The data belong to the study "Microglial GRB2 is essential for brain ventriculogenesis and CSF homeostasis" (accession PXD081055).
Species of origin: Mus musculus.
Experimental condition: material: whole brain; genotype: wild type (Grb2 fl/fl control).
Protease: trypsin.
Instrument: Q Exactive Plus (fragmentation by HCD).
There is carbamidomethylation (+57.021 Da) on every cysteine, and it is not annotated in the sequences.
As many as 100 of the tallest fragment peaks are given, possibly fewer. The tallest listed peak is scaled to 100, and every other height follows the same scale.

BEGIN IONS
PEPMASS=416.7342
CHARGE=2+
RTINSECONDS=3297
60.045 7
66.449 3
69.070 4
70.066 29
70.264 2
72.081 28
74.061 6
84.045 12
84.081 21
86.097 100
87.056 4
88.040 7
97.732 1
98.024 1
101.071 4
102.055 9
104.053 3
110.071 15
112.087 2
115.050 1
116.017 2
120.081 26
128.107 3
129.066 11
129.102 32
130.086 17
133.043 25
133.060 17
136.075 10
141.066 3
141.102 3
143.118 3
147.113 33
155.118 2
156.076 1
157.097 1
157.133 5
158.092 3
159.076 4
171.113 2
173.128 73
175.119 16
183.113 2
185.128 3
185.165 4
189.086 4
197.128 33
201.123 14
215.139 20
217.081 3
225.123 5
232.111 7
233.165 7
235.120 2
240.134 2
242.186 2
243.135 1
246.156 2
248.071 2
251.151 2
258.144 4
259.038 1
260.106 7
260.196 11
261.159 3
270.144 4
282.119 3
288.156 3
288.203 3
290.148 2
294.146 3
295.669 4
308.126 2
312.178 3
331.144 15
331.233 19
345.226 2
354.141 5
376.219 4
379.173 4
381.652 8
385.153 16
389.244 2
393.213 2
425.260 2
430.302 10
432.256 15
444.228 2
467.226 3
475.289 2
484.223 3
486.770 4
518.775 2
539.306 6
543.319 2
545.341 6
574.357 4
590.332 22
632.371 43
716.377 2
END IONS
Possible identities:
  EICVAIK (confidence 98%)
PTMs: only the fixed ones
Chemical formula: C36H65N9O11S
Calculated mass: 831.4524 Da
Error: +1.7 ppm
Intensity explained: 44%
Source protein: Ephrin type-A receptor 4 (Epha4, Q03137)
Stretches of unproven order: E1-I2
Annotation: 72.081 is imm V | 84.045 is imm E-H2O | 84.081 is imm K-NH3 | 86.097 is imm L/I | 102.055 is a1 | 129.102 is y1-H2O | 130.086 is y1-NH3 | 133.043 is imm C(cam) | 147.113 is y1 | 215.139 is a2 | 225.123 is b2-H2O | 242.186 is y2-H2O | 243.135 is b2 | 260.196 is y2 | 295.669 is y5(2+) | 331.144 is int(CVA) | 331.233 is y3 | 385.153 is b3-H2O | 430.302 is y4 | 444.228 is int(ICVA) | 484.223 is b4-H2O | 590.332 is y5